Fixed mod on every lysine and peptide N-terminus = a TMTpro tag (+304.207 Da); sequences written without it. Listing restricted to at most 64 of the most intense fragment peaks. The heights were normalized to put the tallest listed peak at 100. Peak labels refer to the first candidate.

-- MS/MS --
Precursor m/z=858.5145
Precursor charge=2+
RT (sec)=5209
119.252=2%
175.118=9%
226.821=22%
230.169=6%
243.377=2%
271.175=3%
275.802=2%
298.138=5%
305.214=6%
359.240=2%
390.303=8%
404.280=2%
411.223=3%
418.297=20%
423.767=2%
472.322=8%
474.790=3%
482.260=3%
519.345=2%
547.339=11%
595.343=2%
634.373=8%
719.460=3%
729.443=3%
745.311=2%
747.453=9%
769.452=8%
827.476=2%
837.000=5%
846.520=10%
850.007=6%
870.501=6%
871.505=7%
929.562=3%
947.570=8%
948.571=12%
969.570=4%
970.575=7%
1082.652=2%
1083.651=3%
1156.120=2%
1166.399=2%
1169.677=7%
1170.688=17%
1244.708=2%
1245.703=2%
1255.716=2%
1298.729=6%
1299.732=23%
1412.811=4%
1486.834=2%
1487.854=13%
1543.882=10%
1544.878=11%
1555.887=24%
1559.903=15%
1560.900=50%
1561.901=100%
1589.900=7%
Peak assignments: 175.118 -> y1 +R; 359.240 -> y3 +AL; 472.322 -> y4 +L; 769.452 -> y7 +PAE; 870.501 -> y8 +T; 969.570 -> y9 +V; 1082.652 -> y10 +L; 1169.677 -> y11 +S; 1298.729 -> y12 +E; 418.297 -> b1 +I; 547.339 -> b2 +E; 634.373 -> b3 +S; 747.453 -> b4 +L; 846.520 -> b5 +V; 947.570 -> b6 +T; 1244.708 -> b9 +PAE; 271.175 -> y2-17; 729.443 -> b4-18; 929.562 -> b6-18; 390.303 -> a1; 519.345 -> a2; 719.460 -> a4; 850.007 -> p-17^2; 298.138 -> int(PAE); 411.223 -> int(PAEL); 482.260 -> int(PAELA); 595.343 -> int(PAELAL); 305.214 -> intact tag; 1245.703 -> b9 iso1
Possible identities:
* IESLVTPAELALR - near certain
Theoretical neutral mass: 1715.0154 Da
Error: -0.5 ppm
Share of listed intensity explained: 32%
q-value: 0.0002
Order taken from the database: P7-E9, A11-L12

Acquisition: The proteins underwent trypsin digestion. The spectra were recorded on Orbitrap Fusion Lumos.